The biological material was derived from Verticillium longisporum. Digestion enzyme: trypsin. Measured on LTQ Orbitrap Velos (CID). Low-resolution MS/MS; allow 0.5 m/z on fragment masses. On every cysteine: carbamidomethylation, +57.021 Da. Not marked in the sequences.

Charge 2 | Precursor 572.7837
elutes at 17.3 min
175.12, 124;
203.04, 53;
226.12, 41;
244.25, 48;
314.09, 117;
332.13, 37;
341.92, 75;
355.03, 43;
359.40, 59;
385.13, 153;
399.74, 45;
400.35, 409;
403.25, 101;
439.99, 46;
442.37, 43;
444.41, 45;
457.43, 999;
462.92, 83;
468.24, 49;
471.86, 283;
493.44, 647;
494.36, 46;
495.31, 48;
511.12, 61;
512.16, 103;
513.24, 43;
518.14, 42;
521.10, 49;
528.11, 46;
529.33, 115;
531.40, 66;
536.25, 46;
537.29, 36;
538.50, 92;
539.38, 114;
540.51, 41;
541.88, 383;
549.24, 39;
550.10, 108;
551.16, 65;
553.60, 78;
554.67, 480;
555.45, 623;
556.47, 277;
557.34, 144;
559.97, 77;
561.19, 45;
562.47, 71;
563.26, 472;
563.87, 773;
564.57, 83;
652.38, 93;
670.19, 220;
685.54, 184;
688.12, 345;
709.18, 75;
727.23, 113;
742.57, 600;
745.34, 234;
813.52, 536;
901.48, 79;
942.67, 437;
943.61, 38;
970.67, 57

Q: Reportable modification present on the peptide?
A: No modification to report.

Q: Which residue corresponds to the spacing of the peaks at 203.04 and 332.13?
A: Observed difference: 129.09. Matching residue: glutamate (E). Residue mass: 129.04.

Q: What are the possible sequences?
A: TTEAGDLGPQR [near certain]

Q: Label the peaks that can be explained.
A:
y4	457.43
parent-18(2+)	563.87
y7	742.57
y8	813.52
y9	942.67
y3	400.35
y9(2+)	471.86
b8	745.34
y6	685.54
b4-18	385.13
y1 or a2	175.12
b3-18	314.09
b4	403.25
y9-18(2+)	462.92
b10	970.67
b2	203.04
b5-18	442.37
y9 M+1	943.61
b3	332.13

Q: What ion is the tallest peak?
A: Ion y4 is the peak at m/z 457.43: the last 4 residues (GPQR), charge 1+.

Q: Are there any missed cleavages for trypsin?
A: None present.